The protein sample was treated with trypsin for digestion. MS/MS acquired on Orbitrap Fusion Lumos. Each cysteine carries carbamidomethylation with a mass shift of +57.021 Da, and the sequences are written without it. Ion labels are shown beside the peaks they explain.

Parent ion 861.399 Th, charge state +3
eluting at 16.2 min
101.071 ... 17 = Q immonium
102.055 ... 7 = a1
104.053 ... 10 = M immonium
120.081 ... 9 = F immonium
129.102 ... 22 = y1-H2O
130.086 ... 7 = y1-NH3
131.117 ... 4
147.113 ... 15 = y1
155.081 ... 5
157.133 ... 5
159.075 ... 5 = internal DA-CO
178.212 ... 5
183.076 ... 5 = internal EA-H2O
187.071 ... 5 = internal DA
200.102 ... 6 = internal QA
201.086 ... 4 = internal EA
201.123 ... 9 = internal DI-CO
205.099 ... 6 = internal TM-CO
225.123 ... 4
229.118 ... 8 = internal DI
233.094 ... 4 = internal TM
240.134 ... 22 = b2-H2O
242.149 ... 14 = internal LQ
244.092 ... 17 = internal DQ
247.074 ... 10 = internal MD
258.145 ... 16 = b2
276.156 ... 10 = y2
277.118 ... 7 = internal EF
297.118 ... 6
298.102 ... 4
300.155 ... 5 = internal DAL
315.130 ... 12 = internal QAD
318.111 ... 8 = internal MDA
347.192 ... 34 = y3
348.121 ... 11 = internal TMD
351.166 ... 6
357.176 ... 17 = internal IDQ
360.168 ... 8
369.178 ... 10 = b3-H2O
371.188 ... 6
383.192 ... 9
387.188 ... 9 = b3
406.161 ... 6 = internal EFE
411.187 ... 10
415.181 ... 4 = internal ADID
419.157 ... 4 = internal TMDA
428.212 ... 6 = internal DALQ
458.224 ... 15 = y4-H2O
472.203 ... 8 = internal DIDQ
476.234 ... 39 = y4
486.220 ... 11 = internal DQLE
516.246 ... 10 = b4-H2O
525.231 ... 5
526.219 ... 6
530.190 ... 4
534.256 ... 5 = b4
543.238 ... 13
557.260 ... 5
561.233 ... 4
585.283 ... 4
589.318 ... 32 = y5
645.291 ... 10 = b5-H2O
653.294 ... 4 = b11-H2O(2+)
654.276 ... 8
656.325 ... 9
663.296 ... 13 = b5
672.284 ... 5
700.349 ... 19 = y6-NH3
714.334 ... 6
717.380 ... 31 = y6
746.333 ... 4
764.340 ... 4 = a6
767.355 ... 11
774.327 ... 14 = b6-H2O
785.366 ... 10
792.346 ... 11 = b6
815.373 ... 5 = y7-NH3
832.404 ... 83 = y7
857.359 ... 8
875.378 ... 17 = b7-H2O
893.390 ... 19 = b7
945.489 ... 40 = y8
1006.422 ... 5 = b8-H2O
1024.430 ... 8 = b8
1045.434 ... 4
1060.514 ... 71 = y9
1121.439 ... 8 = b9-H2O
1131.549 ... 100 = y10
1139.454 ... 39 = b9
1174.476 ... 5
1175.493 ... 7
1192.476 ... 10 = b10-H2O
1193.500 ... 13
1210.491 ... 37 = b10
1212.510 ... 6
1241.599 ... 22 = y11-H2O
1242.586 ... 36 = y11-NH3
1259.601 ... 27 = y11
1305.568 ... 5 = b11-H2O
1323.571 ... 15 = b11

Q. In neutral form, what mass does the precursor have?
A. Multiplying (m/z − 1.00728) by 3 gives a neutral mass of 2581.175 Da.

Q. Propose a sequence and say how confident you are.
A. EKEFEETMDALQADIDQLEAEK
Reliability: confident
Next best: none in contention